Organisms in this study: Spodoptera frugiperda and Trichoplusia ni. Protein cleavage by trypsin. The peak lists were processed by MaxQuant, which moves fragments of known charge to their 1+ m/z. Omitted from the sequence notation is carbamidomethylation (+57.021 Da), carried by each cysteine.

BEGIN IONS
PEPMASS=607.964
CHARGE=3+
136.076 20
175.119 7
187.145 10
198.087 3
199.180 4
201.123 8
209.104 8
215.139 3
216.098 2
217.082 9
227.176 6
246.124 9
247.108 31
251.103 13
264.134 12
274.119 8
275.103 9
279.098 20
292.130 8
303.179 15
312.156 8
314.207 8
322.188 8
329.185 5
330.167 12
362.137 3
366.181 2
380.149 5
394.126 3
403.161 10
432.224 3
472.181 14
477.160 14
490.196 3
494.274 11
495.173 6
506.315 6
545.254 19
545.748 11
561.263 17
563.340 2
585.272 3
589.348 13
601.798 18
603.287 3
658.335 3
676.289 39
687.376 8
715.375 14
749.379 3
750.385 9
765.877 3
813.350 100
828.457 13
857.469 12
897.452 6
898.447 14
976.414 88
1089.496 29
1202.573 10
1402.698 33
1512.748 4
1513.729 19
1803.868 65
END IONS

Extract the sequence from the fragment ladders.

Precursor m/z 607.964 at 3+ works out to 1820.870 Da neutral mass.

y series from the C-terminal end, starting value H2O + H+ (19.018):
y1 175.119: +156.101 = R
y2 303.179: +128.060 = Q
y3 432.224: +129.045 = E
y4 561.263: +129.039 = E
y5 676.289: +115.026 = D
y6 813.350: +137.061 = H
y7 976.414: +163.064 = Y
y8 1089.496: +113.082 = L/I
y9 1202.573: +113.077 = L/I
y11 1402.698: +200.125 = possibly L/I + S, or T + V
Mass difference, last y ion to MH+: 419.18 = an unread stretch

Combined: [gap 419.18][gap 200.125]LLYHDEEQR. These steps give only the mass of each gap. I and L are not distinguished.

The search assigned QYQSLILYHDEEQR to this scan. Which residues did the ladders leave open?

The gap of 419.18 is QYQ, calculated 419.180.
The gap of 200.125 is SL, calculated 200.116.
Peptide mass: 1820.869 Da (calculated).

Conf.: 0.99
Peaks accounted for: {"y1": 175.12, "y2": 303.18, "y3": 432.22, "y4": 561.26, "y5": 676.29, "y6": 813.35, "y7": 976.41, "y8": 1089.50, "y8(2+)": 545.25, "y9": 1202.57, "y9(2+)": 601.80, "y10(2+)": 658.34, "y11": 1402.70, "y12(2+)": 765.88, "b2": 292.13, "y12-18": 1512.75, "y12-17": 1513.73, "b2-18": 274.12, "b2-17": 275.10, "b3-17": 403.16, "b4-17": 490.20, "b6-18": 715.38, "b7-18": 828.46, "a2": 264.13, "int. QS-18": 198.09, "int. LI-28": 199.18, "int. SL": 201.12, "int. QS": 216.10, "int. LI": 227.18, "int. SLI": 314.21, "int. QSL": 329.19, "imm Y": 136.08}